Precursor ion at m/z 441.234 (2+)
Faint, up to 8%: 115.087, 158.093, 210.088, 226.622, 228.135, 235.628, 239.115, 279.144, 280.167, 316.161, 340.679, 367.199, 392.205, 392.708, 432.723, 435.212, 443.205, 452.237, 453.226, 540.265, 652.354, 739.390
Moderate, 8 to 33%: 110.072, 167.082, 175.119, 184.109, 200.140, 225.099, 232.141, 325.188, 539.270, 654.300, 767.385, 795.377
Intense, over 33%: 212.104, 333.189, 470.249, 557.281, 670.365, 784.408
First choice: PNLSHTGR
How sure: 0.99
Other contenders: none
PTMs: none
Molecular formula: C36H60N14O12
Matched intensity: 84%
Species: Homo sapiens
Measured neutral mass: 880.453 Da
Order not fixed by the main ion series: none
Peak annotations: [(110.07, "immonium H"), (158.09, "y1-NH3"), (175.12, "y1"), (184.11, "a2"), (200.14, "int NL-CO"), (212.10, "b2"), (225.10, "int SH"), (226.62, "y4-H2O^2"), (228.14, "int NL"), (232.14, "y2"), (235.63, "y4^2"), (239.12, "int HT"), (279.14, "y5^2"), (316.16, "y3-NH3"), (325.19, "b3"), (333.19, "y3"), (392.71, "y7^2"), (432.72, "precursor-NH3^2"), (452.24, "y4-H2O"), (453.23, "y4-NH3"), (470.25, "y4"), (539.27, "y5-H2O"), (557.28, "y5"), (652.35, "y6-H2O"), (670.37, "y6"), (767.39, "y7-NH3"), (784.41, "y7")]

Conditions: The sample analysed here came from Homo sapiens. The sample was digested using trypsin. Ion dissociation was performed by HCD.